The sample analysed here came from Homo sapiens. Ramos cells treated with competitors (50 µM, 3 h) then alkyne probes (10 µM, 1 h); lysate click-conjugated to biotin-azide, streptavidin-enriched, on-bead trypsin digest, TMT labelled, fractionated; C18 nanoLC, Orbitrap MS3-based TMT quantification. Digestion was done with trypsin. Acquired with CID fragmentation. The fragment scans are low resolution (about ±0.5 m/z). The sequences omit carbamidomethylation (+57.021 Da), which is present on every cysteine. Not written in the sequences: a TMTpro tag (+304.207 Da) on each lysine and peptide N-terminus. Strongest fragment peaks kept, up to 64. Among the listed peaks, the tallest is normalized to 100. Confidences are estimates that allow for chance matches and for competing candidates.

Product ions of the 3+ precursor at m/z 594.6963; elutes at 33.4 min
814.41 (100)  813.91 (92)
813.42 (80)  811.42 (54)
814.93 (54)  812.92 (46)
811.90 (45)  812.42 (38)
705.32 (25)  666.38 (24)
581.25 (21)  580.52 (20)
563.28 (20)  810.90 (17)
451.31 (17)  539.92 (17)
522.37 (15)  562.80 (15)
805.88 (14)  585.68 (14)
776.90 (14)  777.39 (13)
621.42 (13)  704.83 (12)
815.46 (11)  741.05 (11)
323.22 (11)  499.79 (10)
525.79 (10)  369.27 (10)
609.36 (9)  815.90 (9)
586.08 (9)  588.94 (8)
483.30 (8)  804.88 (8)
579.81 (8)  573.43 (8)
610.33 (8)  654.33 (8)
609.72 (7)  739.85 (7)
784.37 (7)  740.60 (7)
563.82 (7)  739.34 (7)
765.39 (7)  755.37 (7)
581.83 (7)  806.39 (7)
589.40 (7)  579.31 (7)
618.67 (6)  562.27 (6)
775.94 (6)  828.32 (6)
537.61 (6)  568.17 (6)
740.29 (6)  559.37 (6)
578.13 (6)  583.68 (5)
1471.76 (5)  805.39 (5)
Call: KCTYGIK
Confidence: high, 90%
Chemical formula: C62[13C]21H139N13[15N]6O20S
Neutral mass: 1781.067 Da
Residues whose order the peaks leave open: C2-T3
Peak labels:
814.41 (100) [unknown]  813.91 (92) [unknown]
813.42 (80) [unknown]  811.42 (54) [unknown]
814.93 (54) [unknown]  812.92 (46) [unknown]
811.90 (45) [unknown]  812.42 (38) [unknown]
705.32 (25) [unknown]  666.38 (24) [b6++]
581.25 (21) [b4++]  580.52 (20) [unknown]
563.28 (20) [unknown]  810.90 (17) [unknown]
451.31 (17) [y1]  539.92 (17) [unknown]
522.37 (15) [unknown]  562.80 (15) [unknown]
805.88 (14) [unknown]  585.68 (14) [unknown]
776.90 (14) [unknown]  777.39 (13) [unknown]
621.42 (13) [y3]  704.83 (12) [unknown]
815.46 (11) [unknown]  741.05 (11) [unknown]
323.22 (11) [unknown]  499.79 (10) [b3++]
525.79 (10) [unknown]  369.27 (10) [b1++]
609.36 (9) [unknown]  815.90 (9) [unknown]
586.08 (9) [unknown]  588.94 (8) [prec-H2O+++]
483.30 (8) [unknown]  804.88 (8) [unknown]
579.81 (8) [unknown]  573.43 (8) [unknown]
610.33 (8) [unknown]  654.33 (8) [unknown]
609.72 (7) [b5++]  739.85 (7) [unknown]
784.37 (7) [y4]  740.60 (7) [unknown]
563.82 (7) [unknown]  739.34 (7) [unknown]
765.39 (7) [unknown]  755.37 (7) [unknown]
581.83 (7) [unknown]  806.39 (7) [unknown]
589.40 (7) [unknown]  579.31 (7) [unknown]
618.67 (6) [unknown]  562.27 (6) [unknown]
775.94 (6) [unknown]  828.32 (6) [unknown]
537.61 (6) [unknown]  568.17 (6) [unknown]
740.29 (6) [unknown]  559.37 (6) [unknown]
578.13 (6) [unknown]  583.68 (5) [unknown]
1471.76 (5) [unknown]  805.39 (5) [unknown]